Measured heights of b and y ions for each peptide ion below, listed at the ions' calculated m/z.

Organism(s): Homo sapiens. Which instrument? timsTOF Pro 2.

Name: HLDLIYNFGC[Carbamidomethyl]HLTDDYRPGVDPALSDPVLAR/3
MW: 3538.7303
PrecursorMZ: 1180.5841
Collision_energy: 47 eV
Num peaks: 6
479.261 47 b(4)
555.361 48 y(5)
755.409 100 b(6)
1038.594 41 y(10)
1251.579 57 b(21)^2
1393.172 36 y(25)^2

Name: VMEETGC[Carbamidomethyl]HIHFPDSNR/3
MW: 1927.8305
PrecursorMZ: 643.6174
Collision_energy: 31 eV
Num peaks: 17
360.159 32 b(3)
376.194 44 y(3)
561.776 22 y(9)^2
588.274 81 y(5)
597.755 33 b(10)^2
670.302 54 y(11)^2
671.289 44 b(11)^2
720.826 100 y(12)^2
735.342 42 y(6)
785.347 33 y(13)^2
849.868 79 y(14)^2
872.401 40 y(7)
915.388 45 y(15)^2
985.485 42 y(8)
1057.444 8 b(9)
1122.544 27 y(9)
1341.571 14 b(11)

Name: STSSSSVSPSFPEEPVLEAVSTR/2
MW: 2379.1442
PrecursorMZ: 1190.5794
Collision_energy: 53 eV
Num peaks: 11
462.267 69 y(4)
533.304 65 y(5)
537.215 64 b(6)
636.284 79 b(7)
723.316 100 b(8)
775.431 60 y(7)
820.368 66 b(9)
971.552 59 y(9)
1054.469 70 b(11)
1326.690 44 y(12)
1657.843 49 y(15)

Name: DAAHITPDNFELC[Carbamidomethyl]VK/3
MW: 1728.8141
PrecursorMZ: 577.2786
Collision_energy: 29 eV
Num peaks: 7
395.167 36 b(4)
519.296 100 y(4)
609.299 38 b(6)
706.352 49 b(7)
795.407 45 y(6)
821.379 44 b(8)
1211.533 43 b(11)